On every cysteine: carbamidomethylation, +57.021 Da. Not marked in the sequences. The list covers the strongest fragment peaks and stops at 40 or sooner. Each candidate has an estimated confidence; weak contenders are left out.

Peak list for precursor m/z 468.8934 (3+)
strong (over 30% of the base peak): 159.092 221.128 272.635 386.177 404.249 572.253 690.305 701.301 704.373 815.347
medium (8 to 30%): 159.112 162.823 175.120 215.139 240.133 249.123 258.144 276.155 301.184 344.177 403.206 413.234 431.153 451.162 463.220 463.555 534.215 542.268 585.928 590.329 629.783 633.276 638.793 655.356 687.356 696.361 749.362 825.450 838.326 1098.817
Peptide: NRDWENWKEK (confidence 99%)
PTMs: none
Monoisotopic mass: 1403.6582 Da
Mass error: +0.1 ppm
Intensity explained: 44%
Cleavages seen: 7 of 9
Protein's organism: Aquifex aeolicus
Observed mass: 1403.658 Da
Order taken from the database: N1-D3
Labelled peaks:
572.25: b(4)
159.09: imm. W
386.18: b(3)
701.30: b(5)
815.35: b(6)
704.37: y(5)
404.25: y(3)
258.14: y(2)-18
590.33: y(4)
276.16: y(2)
629.78: b(9)^2+
463.56: parent-17^3+ isotope
431.15: DWE internal
463.22: parent-17^3+
344.18: y(5)-17^2+

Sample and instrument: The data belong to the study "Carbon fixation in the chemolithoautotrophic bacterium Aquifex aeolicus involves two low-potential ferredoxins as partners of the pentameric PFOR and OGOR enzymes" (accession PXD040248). Species: Aquifex aeolicus. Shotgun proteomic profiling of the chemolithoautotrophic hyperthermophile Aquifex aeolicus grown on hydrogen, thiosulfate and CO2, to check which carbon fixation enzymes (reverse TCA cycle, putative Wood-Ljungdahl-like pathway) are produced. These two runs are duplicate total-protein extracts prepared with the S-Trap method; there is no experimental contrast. Conditions of this sample: strain: VF5; material: cells; medium: SME mineral medium with H2/CO2 and thiosulfate; time: late exponential phase; extract: soluble fraction. The digesting enzyme was trypsin. How were the spectra acquired? On Q Exactive, using HCD.